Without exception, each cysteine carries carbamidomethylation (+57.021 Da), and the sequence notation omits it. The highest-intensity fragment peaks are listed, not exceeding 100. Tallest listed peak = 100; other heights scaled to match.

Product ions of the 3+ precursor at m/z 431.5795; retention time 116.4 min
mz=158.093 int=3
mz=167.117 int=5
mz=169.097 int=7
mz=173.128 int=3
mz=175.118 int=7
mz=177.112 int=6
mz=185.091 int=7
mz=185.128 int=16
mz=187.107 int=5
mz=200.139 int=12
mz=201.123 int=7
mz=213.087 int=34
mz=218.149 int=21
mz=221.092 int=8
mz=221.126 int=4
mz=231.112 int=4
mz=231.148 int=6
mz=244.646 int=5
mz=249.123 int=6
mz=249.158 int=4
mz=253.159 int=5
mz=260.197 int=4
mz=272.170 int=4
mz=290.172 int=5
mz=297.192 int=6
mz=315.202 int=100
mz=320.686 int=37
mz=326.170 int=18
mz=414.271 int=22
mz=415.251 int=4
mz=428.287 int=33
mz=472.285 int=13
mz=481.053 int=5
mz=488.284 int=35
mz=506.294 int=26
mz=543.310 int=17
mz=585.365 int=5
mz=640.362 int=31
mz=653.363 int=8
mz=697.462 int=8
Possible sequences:
* KLYTFPDLPAK (confidence 99%)
Elemental formula: C63H97N13O16; Monoisotopic mass: 1291.7176 Da; Share of listed intensity explained: 75%; Cleavages seen: 6 of 10; Organism: Pseudomonas aeruginosa; Neutral mass: 1291.717 Da; Stretches of unproven order: K1-T4, A10-K11
Fragment matches:
- y3, 315.202
- y6^2+, 320.686
- b4-H2O, 488.284
- internal-PD, 213.087
- y4, 428.287
- y6, 640.362
- b4, 506.294
- y2, 218.149
- internal-PDL, 326.170
- y5, 543.310
- y2-H2O, 200.139
- b5, 653.363
- internal-PA, 169.097
- internal-PD-CO, 185.091
- y2-NH3, 201.123
- internal-TF, 249.123
- y3-H2O, 297.192
- b4-H2O^2+, 244.646
- internal-TF-CO, 221.126
- internal-TF-H2O, 231.112

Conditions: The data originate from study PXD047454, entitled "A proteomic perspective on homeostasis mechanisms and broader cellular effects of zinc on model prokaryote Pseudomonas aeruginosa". Species of origin: Pseudomonas aeruginosa PAO1. Conditions of this sample: material: cells; medium: M9 minimal medium; time: 16 h (mid-log phase). Digest: trypsin. Analysis was carried out on Q Exactive.